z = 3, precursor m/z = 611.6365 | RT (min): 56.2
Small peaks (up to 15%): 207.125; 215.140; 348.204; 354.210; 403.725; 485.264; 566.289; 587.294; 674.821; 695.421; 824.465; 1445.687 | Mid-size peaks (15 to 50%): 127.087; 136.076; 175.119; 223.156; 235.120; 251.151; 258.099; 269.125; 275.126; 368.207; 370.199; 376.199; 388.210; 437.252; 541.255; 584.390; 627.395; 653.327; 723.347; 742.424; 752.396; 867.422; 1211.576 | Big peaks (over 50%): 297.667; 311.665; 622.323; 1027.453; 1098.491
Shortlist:
1. HHLPHIAC(+57.02)DVSEYVR, secure
Mods: carbamidomethylation on C8
Theoretical neutral mass: 1831.8788 Da
Error: +4.8 ppm
Explained intensity: 72%
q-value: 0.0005
Neutral mass: 1831.888 Da
Fragment assignments: b5++ = 311.67; y9 = 1098.49; y8 = 1027.45; b5 = 622.32; y5 = 653.33; y1 = 175.12; y6 = 752.40; b2 = 275.13; b3-H2O = 370.20; b3 = 388.21; y10 = 1211.58; y7 = 867.42; internal PH = 235.12; immonium Y = 136.08; internal HL = 251.15; b9++ = 541.26; internal HL-CO = 223.16; y12++ = 723.35; b6++ = 368.21; y3 = 437.25; y12 = 1445.69; internal HLP = 348.20; b7++ = 403.73; y11++ = 674.82; internal PH-CO = 207.13; b4 = 485.26; y4 = 566.29

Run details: Sampled organism(s): Methanococcus maripaludis. Cell pellets lysed in urea/thiourea, reduced with DTT, alkylated with iodoacetamide, trypsin digested, ZipTip C18 desalted; nanoLC on Acclaim PepMap C18 with label-free DDA on a Q Exactive HF via NanoMate. The sample: strain: JJ (DSM 2067); genome: CP026606; material: cells; medium: McSe medium. The protease used was trypsin. Precursor fragmentation: HCD.